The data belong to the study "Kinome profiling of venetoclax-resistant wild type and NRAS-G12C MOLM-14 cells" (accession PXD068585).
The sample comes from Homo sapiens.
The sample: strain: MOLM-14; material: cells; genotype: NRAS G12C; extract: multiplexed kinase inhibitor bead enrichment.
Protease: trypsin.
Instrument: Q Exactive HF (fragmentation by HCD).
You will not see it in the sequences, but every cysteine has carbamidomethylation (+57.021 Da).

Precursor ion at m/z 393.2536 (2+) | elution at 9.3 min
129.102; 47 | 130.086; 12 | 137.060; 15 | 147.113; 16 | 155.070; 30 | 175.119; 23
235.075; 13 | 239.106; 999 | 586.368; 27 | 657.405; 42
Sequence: KAALVQR [high]
Elemental formula: C34H64N12O9 | Monoisotopic mass: 784.4919 Da | Precursor mass error: +0.9 ppm | Intensity explained: 8% | Bond coverage: 3 of 6 | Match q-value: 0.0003 | Protein: Ribosomal protein S6 kinase alpha-4 (RPS6KA4, O75676) | Location: 69-75 | Protein's organism: Homo sapiens
Ions assigned:
y6 657.405
y5 586.368
y1 175.119